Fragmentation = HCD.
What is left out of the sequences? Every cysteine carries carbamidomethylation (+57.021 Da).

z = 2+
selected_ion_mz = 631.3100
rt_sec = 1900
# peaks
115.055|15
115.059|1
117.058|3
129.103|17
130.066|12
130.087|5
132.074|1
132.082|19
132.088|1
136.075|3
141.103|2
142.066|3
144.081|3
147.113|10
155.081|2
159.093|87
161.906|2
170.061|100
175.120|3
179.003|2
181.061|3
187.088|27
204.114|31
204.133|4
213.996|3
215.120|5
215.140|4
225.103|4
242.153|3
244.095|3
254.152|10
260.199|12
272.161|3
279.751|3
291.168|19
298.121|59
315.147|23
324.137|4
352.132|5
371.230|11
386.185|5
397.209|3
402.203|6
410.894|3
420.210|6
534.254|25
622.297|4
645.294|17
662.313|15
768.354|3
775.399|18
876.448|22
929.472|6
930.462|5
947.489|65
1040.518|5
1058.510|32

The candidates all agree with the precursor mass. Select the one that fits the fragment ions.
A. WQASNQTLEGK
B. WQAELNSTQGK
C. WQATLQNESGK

(C)
Series b and y, matched ions: 7 for A, 7 for B and 11 for C.

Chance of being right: 90%
Fragment matches: 159.093 Imm-W, 947.489 y9, 298.121 b2-17, 534.254 y5, 315.147 b2, 876.448 y8, 291.168 y3, 775.399 y7, 129.103 y1-18, 662.313 y6, 147.113 y1, 420.210 y4, 402.203 y4-18, 929.472 y9-18, 386.185 b3, 930.462 y9-17, 130.087 y1-17, 204.133 y2, 215.140 TL internal, 242.153 LQ internal, 244.095 NE internal